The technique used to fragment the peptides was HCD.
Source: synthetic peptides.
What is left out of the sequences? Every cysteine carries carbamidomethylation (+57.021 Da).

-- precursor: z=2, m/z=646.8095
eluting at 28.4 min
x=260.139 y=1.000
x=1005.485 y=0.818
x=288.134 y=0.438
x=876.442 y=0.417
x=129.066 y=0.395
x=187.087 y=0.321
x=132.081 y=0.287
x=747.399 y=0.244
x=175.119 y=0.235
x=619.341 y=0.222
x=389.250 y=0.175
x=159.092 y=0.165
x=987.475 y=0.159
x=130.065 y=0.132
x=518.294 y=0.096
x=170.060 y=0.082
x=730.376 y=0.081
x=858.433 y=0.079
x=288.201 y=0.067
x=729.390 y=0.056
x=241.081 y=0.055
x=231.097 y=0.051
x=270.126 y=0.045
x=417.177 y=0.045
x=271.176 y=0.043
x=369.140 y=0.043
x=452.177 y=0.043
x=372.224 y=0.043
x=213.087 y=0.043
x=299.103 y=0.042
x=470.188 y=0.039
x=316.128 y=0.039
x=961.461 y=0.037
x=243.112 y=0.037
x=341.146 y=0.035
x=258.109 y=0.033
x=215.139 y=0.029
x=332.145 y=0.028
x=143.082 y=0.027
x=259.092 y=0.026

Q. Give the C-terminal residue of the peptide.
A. Residue: arginine (R).

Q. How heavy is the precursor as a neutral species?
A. Computed: 1291.604 Da. Method: (m/z − 1.00728) × 2.

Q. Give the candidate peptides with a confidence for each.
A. TWEEQTETLR
Reliability: 99%
Also possible: none found

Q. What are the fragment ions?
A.
159.092,imm W
175.119,y1
213.087,int(TE-H2O)
215.139,int(TL)
231.097,int(TE)
241.081,int(EE-H2O)
258.109,int(EQ)
259.092,int(EE)
260.139,a2
270.126,b2-H2O
271.176,y2-NH3
288.134,b2
288.201,y2
316.128,int(WE)
332.145,int(TET)
372.224,y3-NH3
389.250,y3
417.177,b3
518.294,y4
619.341,y5
729.390,y6-H2O
730.376,y6-NH3
747.399,y6
858.433,y7-H2O
876.442,y7
987.475,y8-H2O
1005.485,y8

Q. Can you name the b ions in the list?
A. b2 and b3.

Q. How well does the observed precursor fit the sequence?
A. The theoretical value, m/z 646.8095, yields a relative error of 0.0 ppm.